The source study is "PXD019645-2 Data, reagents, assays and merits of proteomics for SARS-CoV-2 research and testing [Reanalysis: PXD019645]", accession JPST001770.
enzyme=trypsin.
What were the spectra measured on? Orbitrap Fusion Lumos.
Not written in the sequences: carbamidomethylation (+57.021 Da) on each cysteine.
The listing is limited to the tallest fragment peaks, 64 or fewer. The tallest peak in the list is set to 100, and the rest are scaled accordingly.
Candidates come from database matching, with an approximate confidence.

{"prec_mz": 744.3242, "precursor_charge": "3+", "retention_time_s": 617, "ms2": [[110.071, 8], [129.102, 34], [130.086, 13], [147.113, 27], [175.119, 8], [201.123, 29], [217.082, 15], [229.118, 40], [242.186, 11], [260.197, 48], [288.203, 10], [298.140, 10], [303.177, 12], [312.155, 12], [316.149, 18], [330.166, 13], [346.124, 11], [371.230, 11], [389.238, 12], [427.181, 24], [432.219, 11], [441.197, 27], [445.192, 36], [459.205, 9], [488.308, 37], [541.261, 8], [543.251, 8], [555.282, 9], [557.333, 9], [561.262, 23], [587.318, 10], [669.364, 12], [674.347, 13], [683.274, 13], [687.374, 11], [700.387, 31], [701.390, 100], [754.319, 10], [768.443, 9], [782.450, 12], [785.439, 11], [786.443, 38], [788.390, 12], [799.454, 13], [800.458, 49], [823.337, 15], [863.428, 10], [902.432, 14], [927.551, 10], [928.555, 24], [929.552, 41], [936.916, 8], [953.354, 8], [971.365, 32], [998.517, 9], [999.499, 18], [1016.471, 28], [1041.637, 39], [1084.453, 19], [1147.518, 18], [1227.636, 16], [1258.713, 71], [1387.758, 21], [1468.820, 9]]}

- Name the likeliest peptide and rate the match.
  HPDFADACGLMNNNIEEQR
Certainty: 0.99

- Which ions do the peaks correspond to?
  immonium H (110.071), y1 (175.119), y2 (303.177), y3 (432.219), y4-H2O (543.251), y4 (561.262), y5 (674.347), b6 (683.274), b7 (754.319), y6 (788.390), y7 (902.432), b9-H2O (953.354), b9 (971.365), y8 (1016.471), b10 (1084.453), y9 (1147.518)

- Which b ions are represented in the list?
  b6, b7, b9 and b10.

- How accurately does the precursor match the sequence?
  From the calculated m/z, 744.3250, an error of -1.1 ppm follows.

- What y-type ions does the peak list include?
  y1, y2, y3, y4, y5, y6, y7, y8 and y9.